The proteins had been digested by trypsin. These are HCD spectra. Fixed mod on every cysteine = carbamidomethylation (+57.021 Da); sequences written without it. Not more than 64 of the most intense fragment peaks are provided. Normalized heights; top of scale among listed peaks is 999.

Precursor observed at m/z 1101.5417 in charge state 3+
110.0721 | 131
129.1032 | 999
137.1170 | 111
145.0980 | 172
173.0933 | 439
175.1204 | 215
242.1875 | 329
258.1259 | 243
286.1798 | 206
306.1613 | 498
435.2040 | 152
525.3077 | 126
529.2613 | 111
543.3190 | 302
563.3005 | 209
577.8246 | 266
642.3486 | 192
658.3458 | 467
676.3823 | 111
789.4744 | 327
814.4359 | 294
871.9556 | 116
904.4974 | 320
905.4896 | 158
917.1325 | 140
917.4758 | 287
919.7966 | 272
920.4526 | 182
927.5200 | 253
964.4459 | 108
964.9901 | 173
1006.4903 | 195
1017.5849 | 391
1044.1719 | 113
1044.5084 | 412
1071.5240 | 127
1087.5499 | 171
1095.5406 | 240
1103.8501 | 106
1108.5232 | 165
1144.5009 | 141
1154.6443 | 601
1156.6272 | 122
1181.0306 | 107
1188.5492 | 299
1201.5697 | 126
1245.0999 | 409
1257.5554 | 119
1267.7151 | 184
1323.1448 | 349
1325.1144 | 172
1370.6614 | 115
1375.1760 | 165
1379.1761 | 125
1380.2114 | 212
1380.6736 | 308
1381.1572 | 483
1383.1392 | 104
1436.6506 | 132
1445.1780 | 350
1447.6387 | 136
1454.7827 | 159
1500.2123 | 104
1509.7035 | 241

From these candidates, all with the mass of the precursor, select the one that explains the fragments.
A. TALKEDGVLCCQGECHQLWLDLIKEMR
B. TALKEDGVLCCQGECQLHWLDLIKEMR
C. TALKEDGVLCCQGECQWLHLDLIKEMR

Choose C, TALKEDGVLCCQGECQWLHLDLIKEMR. Per candidate, the matched b and y ions number 22 for A, 22 for B and 25 for C.

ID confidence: 0.99
Interpreted peaks:
110.0721: imm H
145.0980: a2
173.0933: b2
175.1204: y1
242.1875: internal-LK
286.1798: b3
306.1613: y2
435.2040: y3
525.3077: b5-H2O
543.3190: b5
563.3005: y4
577.8246: y9 2+
658.3458: b6
676.3823: y5
789.4744: y6
814.4359: b8
904.4974: y7
927.5200: b9
1017.5849: y8
1044.1719: y25 3+
1087.5499: b10
1095.5406: prec-H2O 3+
1108.5232: y17 2+
1154.6443: y9
1188.5492: y18 2+
1245.0999: y19 2+
1257.5554: b21 2+
1267.7151: y10
1323.1448: y21 2+
1370.6614: b23 2+
1436.6506: y23-NH3 2+
1445.1780: y23 2+
1500.2123: y24-H2O 2+